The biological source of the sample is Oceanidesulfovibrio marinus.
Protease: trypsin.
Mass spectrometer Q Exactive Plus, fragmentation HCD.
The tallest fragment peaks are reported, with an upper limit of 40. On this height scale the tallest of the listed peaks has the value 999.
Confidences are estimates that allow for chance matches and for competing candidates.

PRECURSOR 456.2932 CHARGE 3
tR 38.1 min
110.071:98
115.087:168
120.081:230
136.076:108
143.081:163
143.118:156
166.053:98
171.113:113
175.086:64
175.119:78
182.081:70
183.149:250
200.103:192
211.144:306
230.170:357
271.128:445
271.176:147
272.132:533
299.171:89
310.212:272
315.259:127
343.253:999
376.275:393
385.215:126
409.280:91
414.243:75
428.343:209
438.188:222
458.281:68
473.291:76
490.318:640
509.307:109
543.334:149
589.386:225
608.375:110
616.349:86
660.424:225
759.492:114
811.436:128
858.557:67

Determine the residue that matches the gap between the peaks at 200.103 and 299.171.
The gap equals 99.068 and corresponds to valine (V), which has a residue mass of 99.068.

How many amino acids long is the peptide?
It has 12 residues.

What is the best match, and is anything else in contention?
{"AAGVPIVVAVNK(+229.16)": "99%"}

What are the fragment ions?
* 115.09 = a2
* 143.08 = b2
* 200.10 = b3
* 230.17 = cleaved tag
* 271.18 = a4
* 299.17 = b4
* 310.21 = internal-VPI
* 376.28 = y1
* 409.28 = internal-VPIV
* 473.29 = y2-NH3
* 490.32 = y2
* 509.31 = b6
* 589.39 = y3
* 608.38 = b7
* 660.42 = y4
* 759.49 = y5
* 858.56 = y6

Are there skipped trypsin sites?
Missed sites: 0.